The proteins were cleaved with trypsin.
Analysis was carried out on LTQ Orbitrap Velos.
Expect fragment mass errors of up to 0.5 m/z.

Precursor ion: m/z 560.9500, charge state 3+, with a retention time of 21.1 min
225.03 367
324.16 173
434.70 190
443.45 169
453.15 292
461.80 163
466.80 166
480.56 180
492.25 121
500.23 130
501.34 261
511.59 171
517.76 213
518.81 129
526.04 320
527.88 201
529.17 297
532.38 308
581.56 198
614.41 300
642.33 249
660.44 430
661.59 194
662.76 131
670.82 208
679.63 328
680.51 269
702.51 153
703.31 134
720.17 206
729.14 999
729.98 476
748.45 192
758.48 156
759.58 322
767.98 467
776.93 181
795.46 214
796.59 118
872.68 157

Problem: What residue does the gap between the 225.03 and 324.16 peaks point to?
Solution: The residue matching the gap of 99.13 is valine (V), residue mass 99.07.

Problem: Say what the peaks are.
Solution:
* 500.23 = y(4)
* 660.44 = y(5)
* 759.58 = y(6)
* 872.68 = y(7)
* 501.34 = y(8)(2+)
* 679.63 = y(11)(2+)
* 729.14 = y(12)(2+)
* 532.38 = y(13)(3+)
* 225.03 = b(2)
* 324.16 = b(3)
* 581.56 = b(5)
* 461.80 = b(8)(2+)
* 511.59 = b(9)(2+)
* 767.98 = b(13)(2+)
* 642.33 = y(5)-H2O
* 720.17 = y(12)-H2O(2+)
* 453.15 = b(4) or b(8)-H2O(2+)
* 661.59 = y(5) iso1

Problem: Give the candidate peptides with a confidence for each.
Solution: SHVEKVELVC[Carbamidomethyl]SEHK
Confidence: almost certain, 99%